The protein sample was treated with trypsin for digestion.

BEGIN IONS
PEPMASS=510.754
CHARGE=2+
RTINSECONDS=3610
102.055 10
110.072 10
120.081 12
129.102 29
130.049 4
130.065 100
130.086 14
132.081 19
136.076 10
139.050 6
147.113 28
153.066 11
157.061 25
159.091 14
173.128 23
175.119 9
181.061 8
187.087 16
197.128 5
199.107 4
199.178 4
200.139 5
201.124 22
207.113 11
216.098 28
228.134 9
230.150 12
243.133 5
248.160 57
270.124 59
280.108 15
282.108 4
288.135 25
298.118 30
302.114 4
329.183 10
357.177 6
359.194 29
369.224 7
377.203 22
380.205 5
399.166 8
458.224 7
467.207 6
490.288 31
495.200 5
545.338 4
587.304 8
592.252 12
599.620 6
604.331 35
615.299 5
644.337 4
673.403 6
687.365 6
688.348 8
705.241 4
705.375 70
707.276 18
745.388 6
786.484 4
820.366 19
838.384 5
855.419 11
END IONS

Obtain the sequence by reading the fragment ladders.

A precursor at m/z 510.754 with charge 2+ means a neutral mass of 1019.493 Da.

From the C-terminus, the y series, with water plus one proton (19.018) as its origin:
y1 147.113: +128.095 = K
y2 248.160: +101.047 = T
y3 377.203: +129.043 = E
y4 490.288: +113.085 = L/I
y5 604.331: +114.043 = N
y6 705.375: +101.044 = T
Difference between MH+ and the last y ion: 315.13 = maybe E + W; order not shown

From these steps alone: <315.13>TNLETK. L = Leu or Ile.

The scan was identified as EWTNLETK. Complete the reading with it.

EW weighs 315.122, for the gap of 315.13.
The peptide's calculated mass is 1019.492 Da.

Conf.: 99%
Identified fragments: a1 at 102.055, y1-H2O at 129.102, y1-NH3 at 130.086, y1 at 147.113, imm W at 159.091, y2-H2O at 230.150, y2 at 248.160, a2 at 288.135, b2-H2O at 298.118, int(TNL) at 329.183, int(NLE) at 357.177, y3-H2O at 359.194, y3 at 377.203, b3-H2O at 399.166, int(TNLE) at 458.224, y4 at 490.288, y5-NH3 at 587.304, y5 at 604.331, y6-H2O at 687.365, y6-NH3 at 688.348, y6 at 705.375